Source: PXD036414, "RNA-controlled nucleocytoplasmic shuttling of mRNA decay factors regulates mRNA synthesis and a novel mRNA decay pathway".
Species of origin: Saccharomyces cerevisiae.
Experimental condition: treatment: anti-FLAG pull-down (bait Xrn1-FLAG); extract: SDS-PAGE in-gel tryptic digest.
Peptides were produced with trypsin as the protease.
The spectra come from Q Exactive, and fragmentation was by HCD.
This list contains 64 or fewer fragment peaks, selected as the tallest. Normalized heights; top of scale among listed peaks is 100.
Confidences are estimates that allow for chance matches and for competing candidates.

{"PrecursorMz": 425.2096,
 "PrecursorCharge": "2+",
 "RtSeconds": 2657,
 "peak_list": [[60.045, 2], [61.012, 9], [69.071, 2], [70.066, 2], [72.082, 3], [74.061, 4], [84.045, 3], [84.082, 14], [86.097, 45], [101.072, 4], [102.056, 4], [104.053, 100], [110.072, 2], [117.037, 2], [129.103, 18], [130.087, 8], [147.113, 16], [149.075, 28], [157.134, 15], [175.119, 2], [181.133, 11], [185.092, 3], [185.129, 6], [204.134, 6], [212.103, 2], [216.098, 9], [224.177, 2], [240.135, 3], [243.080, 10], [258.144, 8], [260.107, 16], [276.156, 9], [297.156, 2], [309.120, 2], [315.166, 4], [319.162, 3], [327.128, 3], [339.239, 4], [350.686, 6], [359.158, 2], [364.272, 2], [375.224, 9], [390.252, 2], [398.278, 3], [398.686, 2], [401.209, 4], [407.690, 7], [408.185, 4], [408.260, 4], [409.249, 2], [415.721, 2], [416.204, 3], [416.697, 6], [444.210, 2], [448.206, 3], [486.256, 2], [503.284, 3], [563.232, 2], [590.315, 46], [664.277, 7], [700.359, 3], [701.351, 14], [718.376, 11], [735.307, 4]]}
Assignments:
147.113: y1
276.156: y2
375.224: y3
503.284: y4
590.315: y5
718.376: y6
260.107: b2
129.103: y1-H2O
130.087: y1-NH3
258.144: y2-H2O
486.256: y4-NH3
700.359: y6-H2O
701.351: y6-NH3
350.686: y6-H2O++
243.080: b2-NH3
416.204: prec-H2O++
416.697: prec-NH3++
216.098: int QS
297.156: int SQV-H2O
315.166: int SQV
444.210: int SQVE
60.045: imm(S)
72.082: imm(V)
84.045: imm(E-H2O)
84.082: imm(K-NH3)
101.072: imm(Q)
102.056: imm(E)
104.053: imm(M)
Top hit: MQSQVEK
Posterior probability: 0.99
Modified residues: none | Chemical formula: C34H60N10O13S | Mass error: -1.8 ppm | Explained intensity: 62% | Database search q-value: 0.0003 | Protein: Deadenylation-dependent mRNA-decapping factor PAT1 (PAT1, P25644) | Residues: 353-359 | Taxon: Saccharomyces cerevisiae